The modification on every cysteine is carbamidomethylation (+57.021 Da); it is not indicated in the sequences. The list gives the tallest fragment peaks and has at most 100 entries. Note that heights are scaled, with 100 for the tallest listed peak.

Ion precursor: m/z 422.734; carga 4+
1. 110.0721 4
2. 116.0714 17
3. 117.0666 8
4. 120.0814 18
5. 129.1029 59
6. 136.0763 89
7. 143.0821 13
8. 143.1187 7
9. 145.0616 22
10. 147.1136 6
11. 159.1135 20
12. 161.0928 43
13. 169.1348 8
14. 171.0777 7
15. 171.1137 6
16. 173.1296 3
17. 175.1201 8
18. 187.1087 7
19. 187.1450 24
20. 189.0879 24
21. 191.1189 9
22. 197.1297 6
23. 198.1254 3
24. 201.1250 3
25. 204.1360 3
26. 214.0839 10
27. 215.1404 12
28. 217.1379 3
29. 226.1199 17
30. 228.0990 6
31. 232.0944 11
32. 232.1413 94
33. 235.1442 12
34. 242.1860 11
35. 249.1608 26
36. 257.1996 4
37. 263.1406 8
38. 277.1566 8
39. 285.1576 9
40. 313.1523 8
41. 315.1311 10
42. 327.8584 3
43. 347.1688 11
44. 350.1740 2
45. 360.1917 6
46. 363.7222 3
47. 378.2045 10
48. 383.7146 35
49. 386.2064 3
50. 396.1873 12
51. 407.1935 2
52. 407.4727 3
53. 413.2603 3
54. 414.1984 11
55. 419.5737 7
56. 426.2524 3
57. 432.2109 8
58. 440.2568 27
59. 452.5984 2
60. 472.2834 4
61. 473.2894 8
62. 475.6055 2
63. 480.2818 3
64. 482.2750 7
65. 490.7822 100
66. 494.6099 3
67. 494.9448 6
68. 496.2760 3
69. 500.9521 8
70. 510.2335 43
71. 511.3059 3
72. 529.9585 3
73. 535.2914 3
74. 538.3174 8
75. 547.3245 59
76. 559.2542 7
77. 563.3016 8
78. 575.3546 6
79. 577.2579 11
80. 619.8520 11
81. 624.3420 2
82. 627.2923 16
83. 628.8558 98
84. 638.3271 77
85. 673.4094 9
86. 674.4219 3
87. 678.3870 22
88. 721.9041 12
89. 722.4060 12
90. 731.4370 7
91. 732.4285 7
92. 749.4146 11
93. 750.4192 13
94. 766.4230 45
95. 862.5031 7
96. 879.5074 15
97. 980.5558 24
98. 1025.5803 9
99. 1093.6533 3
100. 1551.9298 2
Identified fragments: 175.1201 y1 +R; 232.1413 y2 +G; 347.1688 y3 +D; 510.2335 y4 +Y; 638.3271 y5 +K; 766.4230 y6 +K; 383.7146 y6^2; 879.5074 y7 +L; 440.2568 y7^2; 980.5558 y8 +T; 490.7822 y8^2; 547.3245 y9^2 +I; 628.8558 y10^2 +Y; 419.5737 y10^3; 678.3870 y11^2 +V; 452.5984 y11^3; 721.9041 y12^2 +S; 750.4192 y13^2 +G; 189.0879 b2 +TS; 432.2109 b5 +GSV; 538.3174 y9-H2O^2; 619.8520 y10-H2O^2; 171.0777 b2-H2O; 228.0990 b3-H2O; 315.1311 b4-H2O; 414.1984 b5-H2O; 161.0928 a2; 117.0666 SG-CO internal; 145.0616 SG internal; 159.1135 SV-CO internal; 187.1087 SV internal; 187.1450 IT-CO internal; 197.1297 IT-H2O internal; 214.0839 SGS-H2O internal; 215.1404 IT internal; 232.0944 SGS internal; 235.1442 VY-CO internal; 242.1860 LK internal; 249.1608 YI-CO internal; 257.1996 KK internal; 263.1406 VY internal; 277.1566 YI internal; 350.1740 SVY internal; 360.1917 YIT-H2O internal; 378.2045 YIT internal; 407.1935 KYD internal; 535.2914 KKYD internal; 136.0763 immonium Y; 722.4060 y12^2 13C
Match: TSGSVYITLKKYDGR, probability 0.99
Modified residues: none
Formula: C75H122N20O24
Intensity explained: 75%
Protein match: Signal recognition particle 14 kDa protein (SRP14, P37108)
Residues: 22-36
Organism: Homo sapiens
Order taken from the database: T1-S2

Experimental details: Source species: Homo sapiens. Peptides were generated by digestion with trypsin. Frag. method: HCD.